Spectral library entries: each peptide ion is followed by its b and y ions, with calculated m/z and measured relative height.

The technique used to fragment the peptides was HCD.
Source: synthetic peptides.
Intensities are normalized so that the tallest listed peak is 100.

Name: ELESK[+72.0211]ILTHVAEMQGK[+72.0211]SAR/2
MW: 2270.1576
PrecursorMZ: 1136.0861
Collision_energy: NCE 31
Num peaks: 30
175.12 75 y1
243.13 5 b2
333.19 31 y3
533.30 9 y4
590.33 19 y5
659.32 18 b5
711.88 2 b12++
718.38 31 y6
750.39 30 y13++
772.41 13 b6
777.40 2 b13++
806.93 12 y14++
841.43 3 b14++
849.42 40 y7
906.99 8 y15++
950.50 37 y16++
978.47 30 y8
986.54 34 b8
1013.51 2 b17++
1049.50 100 y9
1071.56 23 y18++
1123.60 9 b9
1148.57 31 y10
1222.67 16 b10
1285.63 42 y11
1293.70 5 b11
1386.68 34 y12
1499.76 27 y13
1553.79 3 b13
1612.85 7 y14

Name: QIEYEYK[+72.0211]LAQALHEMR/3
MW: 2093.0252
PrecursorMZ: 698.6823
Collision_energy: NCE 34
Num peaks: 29
175.12 22 y1
242.15 14 b2
286.63 8 y4++
306.16 29 y2
343.18 2 y5++
371.19 6 b3
378.69 6 y6++
435.20 17 y3
442.72 4 y7++
478.24 17 y8++
534.26 3 b4
534.78 15 y9++
570.28 9 b8++
572.26 49 y4
634.84 15 y10++
663.30 2 b5
685.35 36 y5
716.37 26 y11++
756.38 57 y6
780.90 8 y12++
826.36 16 b6
862.43 9 y13++
884.44 55 y7
926.95 6 y14++
955.48 100 y8
1068.56 73 y9
1268.68 19 y10
1431.74 8 y11
1560.78 3 y12

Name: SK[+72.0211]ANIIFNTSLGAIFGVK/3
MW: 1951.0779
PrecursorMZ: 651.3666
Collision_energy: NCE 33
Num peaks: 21
147.11 15 y1
246.18 4 y2
288.16 40 b2
303.20 22 y3
350.21 5 b6++
359.19 18 b3
423.74 3 b7++
450.27 40 y4
473.24 25 b4
531.28 3 b9++
563.36 12 y5
586.32 70 b5
634.39 11 y6
691.41 100 y7
699.40 32 b6
804.50 44 y8
891.53 46 y9
960.51 4 b8
992.58 26 y10
1106.62 15 y11
1253.69 12 y12

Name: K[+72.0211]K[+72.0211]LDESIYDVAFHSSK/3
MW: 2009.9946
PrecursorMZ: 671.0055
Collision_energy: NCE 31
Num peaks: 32
147.11 95 y1
201.12 56 b2++
234.14 14 y2
321.18 30 y3
338.67 2 y6++
379.70 7 b5++
388.21 9 y7++
401.24 78 b2
423.22 22 b6++
445.72 11 y8++
458.24 38 y4
514.32 24 b3
583.80 6 y10++
605.30 42 y5
627.31 6 y11++
629.35 100 b4
676.34 86 y6
691.83 19 y12++
703.86 11 b11++
749.35 7 y13++
758.39 9 b5
775.41 53 y7
777.39 11 b12++
805.89 18 y14++
845.43 37 b6
890.44 52 y8
932.95 9 b15++
958.51 22 b7
1053.50 78 y9
1121.57 7 b8
1236.60 1 b9
1497.69 5 y13

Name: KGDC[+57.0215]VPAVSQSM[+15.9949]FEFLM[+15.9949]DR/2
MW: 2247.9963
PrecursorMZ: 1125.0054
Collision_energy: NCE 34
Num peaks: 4
175.12 43 y1
186.12 48 b2
1207.51 100 y9
1335.57 27 y10

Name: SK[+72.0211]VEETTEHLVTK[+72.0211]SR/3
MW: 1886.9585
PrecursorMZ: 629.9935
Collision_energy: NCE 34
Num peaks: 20
175.12 44 y1
262.15 14 y2
288.16 100 b2
387.22 20 b3
456.77 22 y7++
462.27 8 y3
521.29 4 y8++
563.31 44 y4
571.81 10 y9++
622.34 24 y10++
662.38 63 y5
686.86 16 y11++
751.38 39 y12++
775.47 58 y6
800.91 77 y13++
912.53 54 y7
1041.57 22 y8
1142.62 17 y9
1243.66 13 y10
1372.71 6 y11

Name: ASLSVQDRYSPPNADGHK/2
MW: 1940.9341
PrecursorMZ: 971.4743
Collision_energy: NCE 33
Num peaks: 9
147.11 14 y1
159.08 8 b2
272.16 7 b3
359.19 6 b4
458.26 7 b5
621.30 3 y11++
701.35 17 b7
898.42 16 b17++
1241.60 100 y11

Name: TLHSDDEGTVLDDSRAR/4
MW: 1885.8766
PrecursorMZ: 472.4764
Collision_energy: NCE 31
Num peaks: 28
175.12 61 y1
215.14 7 b2
245.15 100 y4++
277.63 6 b5++
302.66 38 y5++
311.17 1 y8+++
352.20 12 b3
360.18 28 y6++
399.67 2 b7++
416.72 83 y7++
428.18 7 b8++
439.23 1 b4
445.22 6 y12+++
466.25 86 y8++
489.29 1 y4
516.78 28 y9++
545.29 33 y10++
554.26 6 b5
558.26 2 y15+++
604.32 5 y5
667.32 5 y12++
669.28 19 b6
699.80 5 b13++
719.34 5 y6
724.83 1 y13++
798.33 4 b7
832.43 1 y7
855.35 4 b8

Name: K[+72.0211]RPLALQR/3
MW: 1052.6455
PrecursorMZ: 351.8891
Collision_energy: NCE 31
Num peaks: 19
175.12 67 y1
179.12 16 b2++
208.63 18 y3++
227.64 1 b3++
244.15 9 y4++
284.18 7 b4++
303.18 89 y2
319.70 21 b5++
357.22 49 b2
376.24 10 b6++
416.26 100 y3
427.27 7 y7++
454.28 9 b3
487.30 93 y4
567.36 58 b4
600.38 14 y5
638.40 66 b5
697.44 3 y6
751.48 4 b6